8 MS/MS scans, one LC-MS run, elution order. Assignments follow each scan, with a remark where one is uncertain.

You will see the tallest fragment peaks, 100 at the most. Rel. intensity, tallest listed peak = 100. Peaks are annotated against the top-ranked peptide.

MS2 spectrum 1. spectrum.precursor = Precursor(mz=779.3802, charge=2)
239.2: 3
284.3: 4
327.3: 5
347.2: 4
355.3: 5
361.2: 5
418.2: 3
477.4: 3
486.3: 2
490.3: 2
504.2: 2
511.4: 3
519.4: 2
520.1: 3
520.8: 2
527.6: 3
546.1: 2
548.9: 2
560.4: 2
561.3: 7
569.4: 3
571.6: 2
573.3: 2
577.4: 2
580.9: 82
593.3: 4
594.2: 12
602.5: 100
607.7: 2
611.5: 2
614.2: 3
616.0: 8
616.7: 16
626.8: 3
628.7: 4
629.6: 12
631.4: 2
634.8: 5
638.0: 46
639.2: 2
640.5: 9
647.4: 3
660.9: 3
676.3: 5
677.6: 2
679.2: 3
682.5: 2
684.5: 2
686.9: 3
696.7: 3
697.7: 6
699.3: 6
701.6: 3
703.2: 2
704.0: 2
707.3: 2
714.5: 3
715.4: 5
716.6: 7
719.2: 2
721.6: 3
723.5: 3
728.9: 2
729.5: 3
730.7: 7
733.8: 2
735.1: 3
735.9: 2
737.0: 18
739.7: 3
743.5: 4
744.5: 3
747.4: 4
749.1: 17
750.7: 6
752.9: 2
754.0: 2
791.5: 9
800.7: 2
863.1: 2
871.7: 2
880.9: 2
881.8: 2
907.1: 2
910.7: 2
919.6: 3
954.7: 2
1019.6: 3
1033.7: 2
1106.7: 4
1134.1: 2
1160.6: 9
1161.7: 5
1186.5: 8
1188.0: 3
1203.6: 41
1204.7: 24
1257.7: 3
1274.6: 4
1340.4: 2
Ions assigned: no assignments
Best hit: no peptide assigned

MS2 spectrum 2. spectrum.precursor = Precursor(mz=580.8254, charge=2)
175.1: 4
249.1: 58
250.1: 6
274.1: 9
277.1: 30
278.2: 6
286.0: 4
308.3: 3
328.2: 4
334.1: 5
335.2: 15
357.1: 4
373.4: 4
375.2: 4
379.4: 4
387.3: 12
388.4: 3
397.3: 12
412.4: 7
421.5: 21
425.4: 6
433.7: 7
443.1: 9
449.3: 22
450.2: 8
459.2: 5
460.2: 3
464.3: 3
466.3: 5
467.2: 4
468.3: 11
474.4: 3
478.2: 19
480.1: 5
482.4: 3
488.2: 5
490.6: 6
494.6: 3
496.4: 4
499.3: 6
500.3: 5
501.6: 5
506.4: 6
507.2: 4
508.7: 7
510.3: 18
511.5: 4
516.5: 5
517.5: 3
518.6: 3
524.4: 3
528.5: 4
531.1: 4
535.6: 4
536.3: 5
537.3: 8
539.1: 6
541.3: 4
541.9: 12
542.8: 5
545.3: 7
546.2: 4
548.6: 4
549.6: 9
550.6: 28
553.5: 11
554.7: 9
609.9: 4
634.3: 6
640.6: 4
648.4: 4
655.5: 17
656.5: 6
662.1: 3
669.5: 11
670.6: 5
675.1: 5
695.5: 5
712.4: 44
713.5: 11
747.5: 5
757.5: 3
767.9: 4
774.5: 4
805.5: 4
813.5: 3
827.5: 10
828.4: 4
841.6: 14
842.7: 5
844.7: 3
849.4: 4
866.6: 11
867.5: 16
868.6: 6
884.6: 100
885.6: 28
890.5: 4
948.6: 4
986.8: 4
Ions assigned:
884.6 → y8
249.1 → a2
712.4 → y6
277.1 → b2
885.6 → y8 M+1
449.3 → b4
655.5 → y5
867.5 → y8-NH3
387.3 → y3
713.5 → y6 M+1
866.6 → y8-H2O
827.5 → y7
274.1 → y2
450.2 → b4 M+1
656.5 → y5 M+1
868.6 → y8-NH3 M+1
334.1 → b3
488.2 → b5-H2O
828.4 → y7 M+1
175.1 → y1
388.4 → y3 M+1
Best hit: YLGDGPK[Carbamyl]LVR
Confidence in the match: 0.90
Calculated mass: 1159.6350 Da
Matched intensity: 45%
Bonds covered: 7 of 9
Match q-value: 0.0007

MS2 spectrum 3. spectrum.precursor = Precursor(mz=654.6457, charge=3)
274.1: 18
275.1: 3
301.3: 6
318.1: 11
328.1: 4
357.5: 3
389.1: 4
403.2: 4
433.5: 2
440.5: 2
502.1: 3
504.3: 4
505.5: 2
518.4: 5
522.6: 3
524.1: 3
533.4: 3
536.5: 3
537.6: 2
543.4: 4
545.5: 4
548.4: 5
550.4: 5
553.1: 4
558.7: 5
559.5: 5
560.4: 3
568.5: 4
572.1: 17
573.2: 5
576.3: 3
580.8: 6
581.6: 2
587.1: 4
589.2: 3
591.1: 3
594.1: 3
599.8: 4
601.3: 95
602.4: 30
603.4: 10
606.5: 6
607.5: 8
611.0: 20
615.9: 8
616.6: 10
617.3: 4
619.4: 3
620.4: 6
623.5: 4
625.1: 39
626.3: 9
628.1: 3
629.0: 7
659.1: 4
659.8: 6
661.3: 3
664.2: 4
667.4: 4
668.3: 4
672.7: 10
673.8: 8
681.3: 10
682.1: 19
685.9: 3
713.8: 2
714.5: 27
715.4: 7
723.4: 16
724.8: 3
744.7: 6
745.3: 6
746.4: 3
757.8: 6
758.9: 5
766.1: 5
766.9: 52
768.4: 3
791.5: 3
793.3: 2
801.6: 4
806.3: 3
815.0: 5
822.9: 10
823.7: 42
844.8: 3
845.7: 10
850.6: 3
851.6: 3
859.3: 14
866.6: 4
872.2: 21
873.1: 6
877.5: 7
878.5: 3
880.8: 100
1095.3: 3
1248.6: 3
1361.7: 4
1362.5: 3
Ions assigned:
880.8 → y14++
601.3 → y5
625.1 → b10++
602.4 → y5 M+1
714.5 → y6
274.1 → y2
572.1 → y9++
318.1 → b3
672.7 → b11-H2O++ or b11-NH3++
681.3 → b11++
822.9 → y13++
877.5 → y7
715.4 → y6 M+1
518.4 → b5
389.1 → y3
1361.7 → b11
504.3 → y4
1362.5 → b11 M+1
1248.6 → b10
878.5 → y7 M+1
Best hit: AMDLSMK[Carbamyl]HQYLPDDVR
Confidence in the match: 0.85
Close rivals: anything else (0.15)
Calculated mass: 1960.9135 Da
Matched intensity: 45%
Bonds covered: 10 of 15
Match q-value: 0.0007

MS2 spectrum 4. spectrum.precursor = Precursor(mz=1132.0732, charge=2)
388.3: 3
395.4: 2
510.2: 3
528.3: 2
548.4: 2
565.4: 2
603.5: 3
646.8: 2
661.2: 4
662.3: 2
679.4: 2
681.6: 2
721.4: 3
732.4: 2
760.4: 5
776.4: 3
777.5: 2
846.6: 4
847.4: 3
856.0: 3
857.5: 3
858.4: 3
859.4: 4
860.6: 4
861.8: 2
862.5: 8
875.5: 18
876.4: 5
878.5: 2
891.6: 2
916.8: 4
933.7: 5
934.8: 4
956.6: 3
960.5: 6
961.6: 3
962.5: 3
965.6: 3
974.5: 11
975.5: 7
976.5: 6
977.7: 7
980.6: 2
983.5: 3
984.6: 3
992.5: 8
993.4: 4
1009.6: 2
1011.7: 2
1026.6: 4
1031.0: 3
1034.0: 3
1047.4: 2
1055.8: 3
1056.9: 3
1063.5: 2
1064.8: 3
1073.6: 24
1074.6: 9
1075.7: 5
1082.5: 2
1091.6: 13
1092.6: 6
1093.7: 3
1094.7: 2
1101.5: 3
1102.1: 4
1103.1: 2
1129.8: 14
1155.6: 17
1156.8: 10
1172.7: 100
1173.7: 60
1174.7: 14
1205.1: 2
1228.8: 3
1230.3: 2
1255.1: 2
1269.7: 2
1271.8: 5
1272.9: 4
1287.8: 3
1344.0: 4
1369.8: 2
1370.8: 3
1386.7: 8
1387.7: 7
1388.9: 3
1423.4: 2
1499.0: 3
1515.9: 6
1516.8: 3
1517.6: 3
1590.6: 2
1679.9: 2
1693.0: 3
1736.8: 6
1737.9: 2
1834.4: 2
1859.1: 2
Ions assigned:
1172.7 → y10
1173.7 → y10 M+1
1073.6 → b10-H2O
1155.6 → y10-NH3
1091.6 → b10
974.5 → b9-H2O
1074.6 → b10-H2O M+1
862.5 → y7
1386.7 → y12
992.5 → b9
1387.7 → y12 M+1
976.5 → y8
1092.6 → b10 M+1
1515.9 → y13
1075.7 → y9
1271.8 → y11
1272.9 → y11 M+1
993.4 → b9 M+1
1287.8 → b12
388.3 → y3
1516.8 → y13 M+1
1269.7 → b12-H2O
1369.8 → y12-NH3
395.4 → b4-H2O
528.3 → b5
Best hit: VVTIDGYEDVPVNSEK[Carbamyl]SLQK
Confidence in the match: 0.85
Close rivals: anything else (0.15)
Calculated mass: 2262.1380 Da
Matched intensity: 54%
Bonds covered: 9 of 19
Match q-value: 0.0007

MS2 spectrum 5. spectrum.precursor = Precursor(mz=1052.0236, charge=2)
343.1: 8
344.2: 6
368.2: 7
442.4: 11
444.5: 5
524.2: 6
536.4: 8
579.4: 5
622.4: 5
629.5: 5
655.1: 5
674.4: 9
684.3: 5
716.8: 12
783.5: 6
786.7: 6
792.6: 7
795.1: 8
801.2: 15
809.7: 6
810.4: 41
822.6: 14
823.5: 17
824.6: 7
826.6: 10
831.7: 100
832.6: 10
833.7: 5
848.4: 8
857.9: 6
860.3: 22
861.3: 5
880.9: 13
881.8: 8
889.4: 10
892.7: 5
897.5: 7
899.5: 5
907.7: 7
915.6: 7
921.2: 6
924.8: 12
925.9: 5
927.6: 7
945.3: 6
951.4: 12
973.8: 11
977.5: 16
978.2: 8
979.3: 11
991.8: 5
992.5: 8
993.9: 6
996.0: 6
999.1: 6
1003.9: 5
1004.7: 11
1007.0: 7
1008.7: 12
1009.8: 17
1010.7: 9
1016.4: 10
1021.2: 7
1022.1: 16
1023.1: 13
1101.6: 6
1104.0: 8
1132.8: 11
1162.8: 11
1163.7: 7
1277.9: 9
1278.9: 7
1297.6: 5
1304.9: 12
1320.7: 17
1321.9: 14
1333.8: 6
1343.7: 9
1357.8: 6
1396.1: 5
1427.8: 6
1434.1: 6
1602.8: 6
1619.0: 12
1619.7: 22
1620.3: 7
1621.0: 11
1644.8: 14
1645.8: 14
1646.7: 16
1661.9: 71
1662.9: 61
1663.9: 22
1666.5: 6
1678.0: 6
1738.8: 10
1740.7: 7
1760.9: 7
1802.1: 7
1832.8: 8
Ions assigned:
831.7 → y15++
1661.9 → y15
1662.9 → y15 M+1
823.5 → b8-NH3
1320.7 → y12
977.5 → y8
1644.8 → y15-NH3
822.6 → y15-H2O++ or b8-H2O
1645.8 → y15-NH3 M+1
880.9 → y16++
442.4 → b4
979.3 → b18++
1162.8 → y10
1738.8 → b16
536.4 → y4
848.4 → y7
343.1 → b3
824.6 → b8-NH3 M+1
1760.9 → y16
1163.7 → y10 M+1
Best hit: NVEVPDEGTNAEQLAK[Carbamyl]FAK
Confidence in the match: 0.65
Close rivals: anything else (0.35)

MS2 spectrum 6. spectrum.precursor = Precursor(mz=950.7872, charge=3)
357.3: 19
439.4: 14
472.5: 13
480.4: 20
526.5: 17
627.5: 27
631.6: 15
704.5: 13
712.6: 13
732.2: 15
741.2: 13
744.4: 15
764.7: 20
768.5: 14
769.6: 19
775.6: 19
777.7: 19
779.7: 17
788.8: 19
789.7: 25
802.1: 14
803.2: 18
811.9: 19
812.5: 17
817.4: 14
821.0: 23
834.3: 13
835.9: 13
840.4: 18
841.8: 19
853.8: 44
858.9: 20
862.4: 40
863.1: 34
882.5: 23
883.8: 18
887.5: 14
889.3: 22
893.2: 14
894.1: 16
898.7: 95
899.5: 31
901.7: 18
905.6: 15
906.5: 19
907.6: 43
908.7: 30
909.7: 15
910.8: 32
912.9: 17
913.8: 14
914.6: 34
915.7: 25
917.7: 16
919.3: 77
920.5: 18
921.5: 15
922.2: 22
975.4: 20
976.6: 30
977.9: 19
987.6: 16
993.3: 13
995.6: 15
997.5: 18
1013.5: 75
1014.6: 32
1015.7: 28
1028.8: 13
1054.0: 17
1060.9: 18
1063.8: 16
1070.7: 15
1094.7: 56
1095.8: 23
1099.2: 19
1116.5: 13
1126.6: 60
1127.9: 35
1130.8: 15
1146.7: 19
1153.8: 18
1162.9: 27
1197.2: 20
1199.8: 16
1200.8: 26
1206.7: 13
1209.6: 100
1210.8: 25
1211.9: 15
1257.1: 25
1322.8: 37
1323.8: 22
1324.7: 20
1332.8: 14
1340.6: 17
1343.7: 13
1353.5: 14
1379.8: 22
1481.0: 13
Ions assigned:
898.7 → y8
919.3 → b16++
1013.5 → y9
1126.6 → y10
1094.7 → b9
853.8 → b15-H2O++
862.4 → b15++
1322.8 → b11
1014.6 → y9 M+1
899.5 → y8 M+1
976.6 → b17++
1162.9 → b21++
627.5 → y5
821.0 → y15++
1095.8 → b9 M+1
1379.8 → b12
1323.8 → b11 M+1
764.7 → y14++
526.5 → y4
1340.6 → y23++
1070.7 → y19++
995.6 → y9-H2O
439.4 → y3
1481.0 → b13
741.2 → b13++
Best hit: AVYVNYRDLDLGTNELDGDVTSYEK at M+1
Confidence in the match: 0.90
Close rivals: AVYVN[Deamidated]YRDLDLGTNELDGDVTSYEK (0.05)
Either deamidation, or the instrument picked a heavier isotope.
Calculated mass: 2848.3403 Da
Matched intensity: 36%
Bonds covered: 13 of 24
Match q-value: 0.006

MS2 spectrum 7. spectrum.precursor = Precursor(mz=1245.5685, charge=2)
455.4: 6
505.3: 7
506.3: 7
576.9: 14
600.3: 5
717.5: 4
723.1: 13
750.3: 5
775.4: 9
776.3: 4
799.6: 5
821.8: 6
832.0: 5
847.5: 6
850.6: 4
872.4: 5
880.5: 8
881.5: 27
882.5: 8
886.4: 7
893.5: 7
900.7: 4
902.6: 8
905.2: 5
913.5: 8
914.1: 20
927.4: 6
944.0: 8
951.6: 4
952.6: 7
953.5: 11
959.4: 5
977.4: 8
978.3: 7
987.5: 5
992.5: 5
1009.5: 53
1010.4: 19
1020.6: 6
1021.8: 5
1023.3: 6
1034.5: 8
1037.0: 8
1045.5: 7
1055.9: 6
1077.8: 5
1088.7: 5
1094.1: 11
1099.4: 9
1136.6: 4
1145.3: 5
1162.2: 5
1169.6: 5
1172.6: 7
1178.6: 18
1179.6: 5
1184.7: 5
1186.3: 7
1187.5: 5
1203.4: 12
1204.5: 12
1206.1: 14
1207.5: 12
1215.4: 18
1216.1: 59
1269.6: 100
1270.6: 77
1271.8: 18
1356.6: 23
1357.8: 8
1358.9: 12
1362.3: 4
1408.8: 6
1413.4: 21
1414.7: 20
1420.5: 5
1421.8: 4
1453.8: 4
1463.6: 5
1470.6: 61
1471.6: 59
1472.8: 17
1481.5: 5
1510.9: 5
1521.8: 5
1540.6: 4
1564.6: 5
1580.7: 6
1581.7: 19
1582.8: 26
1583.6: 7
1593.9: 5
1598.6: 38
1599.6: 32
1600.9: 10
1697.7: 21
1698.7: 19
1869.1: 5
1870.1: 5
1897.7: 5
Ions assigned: no assignments
Best hit: no confident match

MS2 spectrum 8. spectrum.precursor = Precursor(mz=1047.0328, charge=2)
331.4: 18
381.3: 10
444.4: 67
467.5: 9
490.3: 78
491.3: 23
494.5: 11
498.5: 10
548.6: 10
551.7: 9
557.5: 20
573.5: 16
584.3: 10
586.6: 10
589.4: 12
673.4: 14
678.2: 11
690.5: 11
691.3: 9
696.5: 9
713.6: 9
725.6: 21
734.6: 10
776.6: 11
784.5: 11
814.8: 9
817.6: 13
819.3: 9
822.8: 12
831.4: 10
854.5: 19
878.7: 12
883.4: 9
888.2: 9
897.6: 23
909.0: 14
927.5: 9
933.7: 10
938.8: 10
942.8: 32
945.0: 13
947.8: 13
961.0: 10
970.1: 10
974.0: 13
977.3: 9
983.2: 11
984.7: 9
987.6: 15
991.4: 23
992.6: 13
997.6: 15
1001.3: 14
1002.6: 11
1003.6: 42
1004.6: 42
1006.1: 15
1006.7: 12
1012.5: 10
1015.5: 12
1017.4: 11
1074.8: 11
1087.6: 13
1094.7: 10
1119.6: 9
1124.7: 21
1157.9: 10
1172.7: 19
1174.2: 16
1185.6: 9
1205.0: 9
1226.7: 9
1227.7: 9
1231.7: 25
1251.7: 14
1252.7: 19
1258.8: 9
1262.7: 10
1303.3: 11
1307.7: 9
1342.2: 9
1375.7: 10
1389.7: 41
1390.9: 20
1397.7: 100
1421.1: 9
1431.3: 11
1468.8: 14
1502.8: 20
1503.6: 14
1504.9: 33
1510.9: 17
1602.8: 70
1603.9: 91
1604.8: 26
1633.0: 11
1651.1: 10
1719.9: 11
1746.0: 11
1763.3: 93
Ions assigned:
444.4 → y4 or b4
1003.6 → y18++
1389.7 → y13
1231.7 → y11
725.6 → y7
1502.8 → y14
1390.9 → y13 M+1
557.5 → y5
854.5 → y8
331.4 → y3
1503.6 → y14 M+1
1746.0 → y16-H2O or b16-NH3
1633.0 → y15-NH3 or b15-NH3
984.7 → y9-NH3
Best hit: SK[Carbamyl]ANFLSADDFEPALIPSK
Confidence in the match: 0.35
Close rivals: [Carbamyl]-SKANFLSADDFEPALIPSK (0.35); anything else (0.30)
The peaks do not settle the modification site.

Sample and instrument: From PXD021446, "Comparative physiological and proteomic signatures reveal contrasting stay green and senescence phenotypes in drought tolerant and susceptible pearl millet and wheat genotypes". Species listed for the study: Triticum aestivum and [Pennisetum] glaucum subsp. monodii. Comparative physiological and proteomic study of drought stress responses in drought-tolerant and susceptible genotypes of pearl millet (843-22B, ICTP8203) and wheat (White Fife, TRI 5630). Roots, leaves and seeds were collected from well-watered control and drought-stressed plants with four biological replicates per condition to define stay-green and senescence proteome signatures. Recorded for this sample: extract: total protein, SDS-PAGE pre-fractionated, in-gel tryptic digest. Digested with trypsin. The mass spectrometer used was LTQ Orbitrap Elite, with CID as the fragmentation method. Fragment masses are of low resolution, good to about 0.5 m/z.